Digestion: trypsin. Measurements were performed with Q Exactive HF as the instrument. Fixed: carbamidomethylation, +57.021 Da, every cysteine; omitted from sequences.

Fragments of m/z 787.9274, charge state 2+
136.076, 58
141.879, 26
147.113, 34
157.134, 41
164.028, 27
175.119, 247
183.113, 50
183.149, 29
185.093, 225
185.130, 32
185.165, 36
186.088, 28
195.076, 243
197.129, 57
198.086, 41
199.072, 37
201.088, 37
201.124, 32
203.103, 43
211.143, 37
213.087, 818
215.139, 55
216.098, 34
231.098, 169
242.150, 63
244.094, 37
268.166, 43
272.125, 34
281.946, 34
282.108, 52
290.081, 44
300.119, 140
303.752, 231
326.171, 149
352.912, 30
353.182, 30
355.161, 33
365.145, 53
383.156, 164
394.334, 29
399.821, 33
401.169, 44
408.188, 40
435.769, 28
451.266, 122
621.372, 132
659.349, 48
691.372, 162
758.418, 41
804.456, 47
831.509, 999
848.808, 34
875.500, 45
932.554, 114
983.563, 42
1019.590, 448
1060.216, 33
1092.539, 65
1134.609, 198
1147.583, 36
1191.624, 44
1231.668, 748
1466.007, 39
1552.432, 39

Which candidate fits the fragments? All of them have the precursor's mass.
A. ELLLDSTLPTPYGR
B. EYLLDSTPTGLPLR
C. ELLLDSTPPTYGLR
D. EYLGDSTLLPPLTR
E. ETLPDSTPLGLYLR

Final answer: E, ETLPDSTPLGLYLR. Matched b and y ions stand at 1 for A, 1 for B, 1 for C, 1 for D and 9 for E.

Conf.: almost certain
Assignments: Imm-Y (136.076), y1 (175.119), int. LP-CO (183.149), int. TL-H2O (197.129), a2 (203.103), int. LP (211.143), b2-H2O (213.087), int. TL (215.139), b2 (231.098), int. PLG (268.166), int. PDS-H2O (282.108), int. PDS (300.119), b3-H2O (326.171), int. PDST (401.169), y3 (451.266), y5 (621.372), y7 (831.509), y8 (932.554), y9 (1019.590), y10 (1134.609), y11 (1231.668)